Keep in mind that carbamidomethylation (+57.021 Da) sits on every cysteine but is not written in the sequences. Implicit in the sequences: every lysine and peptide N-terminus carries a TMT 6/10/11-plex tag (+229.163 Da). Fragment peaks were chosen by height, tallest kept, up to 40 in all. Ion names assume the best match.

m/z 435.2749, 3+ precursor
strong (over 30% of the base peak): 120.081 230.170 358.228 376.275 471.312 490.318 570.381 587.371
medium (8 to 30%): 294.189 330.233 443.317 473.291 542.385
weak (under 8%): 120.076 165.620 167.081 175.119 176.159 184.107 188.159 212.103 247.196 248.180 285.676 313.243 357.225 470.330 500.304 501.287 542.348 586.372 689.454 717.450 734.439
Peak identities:
120.08,imm. F
184.11,int PN-CO
212.10,int PN
230.17,whole tag
285.68,y3-NH3++
294.19,y3++
330.23,a1
358.23,b1
376.28,y1
443.32,a2
471.31,b2
473.29,y2-NH3
490.32,y2
542.39,a3
570.38,b3
587.37,y3
689.45,a4
717.45,b4
734.44,y4
Assignment: QLVFPNK (0.99)
Theoretical neutral mass: 1302.8066 Da | Precursor error: -2.8 ppm | Intensity explained: 94% | Source protein: Gasdermin-B (GSDMB, Q8TAX9) | Location: 211-217 | Organism: Homo sapiens

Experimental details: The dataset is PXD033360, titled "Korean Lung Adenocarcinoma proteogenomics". The sample was prepared from Homo sapiens. Conditions of this sample: material: lung tissue; clinical group: never-smoker lung adenocarcinoma without EGFR or ALK alteration; extract: tryptic peptides, high-pH reversed-phase fraction, global proteome; fraction: 24. The protein sample was treated with trypsin for digestion. The mass spectrometer used was Q Exactive, with HCD as the fragmentation method.